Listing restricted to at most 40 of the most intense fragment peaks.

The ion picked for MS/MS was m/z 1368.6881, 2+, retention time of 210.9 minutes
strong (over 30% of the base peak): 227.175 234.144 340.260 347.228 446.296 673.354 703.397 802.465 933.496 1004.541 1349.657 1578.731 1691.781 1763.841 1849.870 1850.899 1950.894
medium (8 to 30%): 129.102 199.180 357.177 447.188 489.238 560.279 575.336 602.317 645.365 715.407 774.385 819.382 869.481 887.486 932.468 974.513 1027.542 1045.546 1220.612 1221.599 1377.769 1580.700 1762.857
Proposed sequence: ILLLDM[+15.9949]ATSALDNESEAMVQEVLSK, probability 0.99
Mods: oxidation on M6 | Chemical formula: C116H198N28O43S2 | Mass error: +0.3 ppm | Explained intensity: 77% | Bond coverage: 18 of 24 | Protein's organism: Homo sapiens | Observed mass: 2735.362 Da | Residues whose order the peaks leave open: L4-M6, D12-N13, S15-E16, S24-K25
Labelled peaks:
129.10	y1-H2O
199.18	a2
227.18	b2
234.14	y2
340.26	b3
347.23	y3
357.18	int(VQE)
446.30	y4
447.19	int(LDM[+15.9949]A)
489.24	int(LLDM[+15.9949])
575.34	y5
703.40	y6
715.41	b6
802.47	y7
869.48	b8-H2O
887.49	b8
933.50	y8
974.51	b9
1004.54	y9
1027.54	b10-H2O
1045.55	b10
1220.61	y11
1349.66	y12
1578.73	y14
1762.86	y16
1849.87	y17
1950.89	y18

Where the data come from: The sample was obtained from Homo sapiens. The sample: method: Q Exactive, LC-MS/MS. Digestion enzyme: trypsin. Note that fragmentation was by HCD.